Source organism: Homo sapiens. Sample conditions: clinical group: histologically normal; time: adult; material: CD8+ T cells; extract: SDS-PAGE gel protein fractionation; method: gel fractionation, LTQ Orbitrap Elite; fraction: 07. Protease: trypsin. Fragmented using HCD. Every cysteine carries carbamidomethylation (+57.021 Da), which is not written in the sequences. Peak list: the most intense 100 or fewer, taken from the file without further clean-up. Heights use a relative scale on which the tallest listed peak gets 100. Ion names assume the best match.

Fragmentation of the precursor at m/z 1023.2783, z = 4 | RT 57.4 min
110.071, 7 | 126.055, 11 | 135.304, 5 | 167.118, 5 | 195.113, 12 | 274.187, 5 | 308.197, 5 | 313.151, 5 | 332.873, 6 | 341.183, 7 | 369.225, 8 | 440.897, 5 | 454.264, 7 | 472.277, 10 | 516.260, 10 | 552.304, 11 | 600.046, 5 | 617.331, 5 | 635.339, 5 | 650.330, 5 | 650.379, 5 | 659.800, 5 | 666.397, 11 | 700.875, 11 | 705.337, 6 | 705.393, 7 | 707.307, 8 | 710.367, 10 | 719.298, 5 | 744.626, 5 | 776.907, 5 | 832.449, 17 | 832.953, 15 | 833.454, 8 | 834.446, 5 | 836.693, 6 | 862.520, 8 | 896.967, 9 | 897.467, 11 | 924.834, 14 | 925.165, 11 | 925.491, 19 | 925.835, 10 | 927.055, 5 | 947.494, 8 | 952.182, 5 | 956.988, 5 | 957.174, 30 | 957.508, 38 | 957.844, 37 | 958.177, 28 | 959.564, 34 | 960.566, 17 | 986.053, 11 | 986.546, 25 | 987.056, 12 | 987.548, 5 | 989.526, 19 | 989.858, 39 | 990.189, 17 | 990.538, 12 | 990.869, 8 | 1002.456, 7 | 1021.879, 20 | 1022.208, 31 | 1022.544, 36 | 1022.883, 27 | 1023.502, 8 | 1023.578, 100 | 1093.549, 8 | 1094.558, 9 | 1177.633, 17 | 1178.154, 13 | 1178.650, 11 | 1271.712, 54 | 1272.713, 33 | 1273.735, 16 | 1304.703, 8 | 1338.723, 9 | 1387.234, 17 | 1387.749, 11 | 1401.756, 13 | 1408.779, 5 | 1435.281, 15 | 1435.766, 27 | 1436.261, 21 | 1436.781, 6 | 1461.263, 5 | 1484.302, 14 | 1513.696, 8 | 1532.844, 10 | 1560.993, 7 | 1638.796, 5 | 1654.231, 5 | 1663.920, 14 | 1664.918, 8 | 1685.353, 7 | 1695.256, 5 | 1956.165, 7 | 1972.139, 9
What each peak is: y_3 at 369.225, y_6 at 666.397, y_8 at 862.520, y_9 at 959.564, y_12 at 1271.712, y_13 at 1408.779, y_16 at 1663.920, y_16²⁺ at 832.449, y_19²⁺ at 986.053, y_23²⁺ at 1177.633, y_27³⁺ at 924.834, y_28²⁺ at 1435.281, y_28³⁺ at 957.174, y_29³⁺ at 989.526, y_5-NH3 at 552.304, b_7-H2O at 707.307, internal LPP at 308.197, internal SQP at 313.151, internal PPPSH at 516.260, imm(H) at 110.071, y_16²⁺ 13C at 832.953, y_16²⁺ 13C2 at 833.454, y_27³⁺ 13C at 925.165, y_28³⁺ 13C at 957.508, y_28³⁺ 13C2 at 957.844, y_28³⁺ 13C3 at 958.177, y_9 13C at 960.566, y_29³⁺ 13C at 989.858, y_29³⁺ 13C2 at 990.189, y_12 13C at 1272.713, y_16 13C at 1664.918
Candidate: GQTSYSTTSLPPPPPSHPASQPPLPASHPSQPPVPSLPPR picked at isotope +1, very likely, 90%
Modifications: none
Formula: C184H282N50O56
Cleavages seen: 12 of 39
Organism: Homo sapiens
Measured neutral mass: 4089.084 Da (M+1 peak)